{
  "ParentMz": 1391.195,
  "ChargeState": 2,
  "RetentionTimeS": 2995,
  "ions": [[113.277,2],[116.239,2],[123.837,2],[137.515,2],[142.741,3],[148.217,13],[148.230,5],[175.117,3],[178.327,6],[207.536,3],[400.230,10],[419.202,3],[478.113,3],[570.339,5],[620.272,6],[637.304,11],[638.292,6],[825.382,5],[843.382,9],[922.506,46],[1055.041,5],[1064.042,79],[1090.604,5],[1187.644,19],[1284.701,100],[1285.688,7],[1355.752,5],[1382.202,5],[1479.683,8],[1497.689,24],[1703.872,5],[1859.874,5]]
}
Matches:
* GANGGGLGAPPASASSSSAPPPAPPSAGLPQR | strong
Molecular formula: C118H189N37O41
Calculated mass: 2780.3842 Da
Bond coverage: 10 of 31
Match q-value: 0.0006
Precursor neutral mass: 2780.375 Da
Peak identities:
| m/z | ion |
|---|---|
| 175.117 | y1 |
| 400.230 | y3 |
| 570.339 | y5 |
| 637.304 | b9-H2O |
| 638.292 | b9-NH3 |
| 922.506 | y9 |
| 1055.041 | y23-H2O 2+ |
| 1064.042 | y23 2+ |
| 1090.604 | y11 |
| 1187.644 | y12 |
| 1284.701 | y13 |
| 1355.752 | y14 |
| 1382.202 | p-H2O 2+ |
| 1479.683 | b19-H2O |
| 1497.689 | b19 |
| 1703.872 | y18 |
| 1859.874 | b23 |

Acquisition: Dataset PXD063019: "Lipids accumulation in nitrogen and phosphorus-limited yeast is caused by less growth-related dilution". The study covers Yarrowia lipolytica and Rhodotorula toruloides. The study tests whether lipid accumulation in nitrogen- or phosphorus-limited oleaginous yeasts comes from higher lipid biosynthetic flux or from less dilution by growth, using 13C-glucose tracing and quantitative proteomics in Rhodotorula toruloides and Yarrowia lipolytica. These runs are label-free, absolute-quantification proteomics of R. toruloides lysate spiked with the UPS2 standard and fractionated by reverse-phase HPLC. Sample details: strain: IFO0880; material: cells; method: label-free data-dependent acquisition, Orbitrap Fusion Lumos. Digestion was done with trypsin. Fragmentation technique: HCD.